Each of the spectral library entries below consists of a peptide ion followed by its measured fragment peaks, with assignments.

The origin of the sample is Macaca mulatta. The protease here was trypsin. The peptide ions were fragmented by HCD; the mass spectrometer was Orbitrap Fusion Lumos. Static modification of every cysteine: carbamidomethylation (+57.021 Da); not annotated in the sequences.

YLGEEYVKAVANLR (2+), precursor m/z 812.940
136.076 ... 46 imm Y | 173.128 ... 13 | 175.120 ... 20 y1 | 178.202 ... 31 | 178.221 ... 58 | 196.526 ... 10 | 196.715 ... 8 | 201.122 ... 10 | 209.889 ... 8 | 220.744 ... 8 |
229.309 ... 8 | 229.549 ... 9 | 236.005 ... 9 | 249.160 ... 58 a2 | 277.156 ... 26 b2 | 279.461 ... 9 | 303.214 ... 22 | 316.115 ... 17 internal GEE | 334.178 ... 15 b3 | 343.148 ... 13 |
473.286 ... 31 y4 | 487.058 ... 10 | 487.358 ... 8 | 572.351 ... 29 y5 | 581.829 ... 16 y10++ | 592.253 ... 10 | 643.391 ... 66 y6 | 674.865 ... 60 y12++ | 731.407 ... 34 y13++ | 764.387 ... 12 |
771.486 ... 100 y7 | 795.422 ... 14 | 804.445 ... 20 | 870.554 ... 48 y8 | 1033.613 ... 57 y9 | 1162.662 ... 44 y10 | 1169.524 ... 27 | 1170.505 ... 17 | 1348.716 ... 73 y12
Match confidence: secure, 99%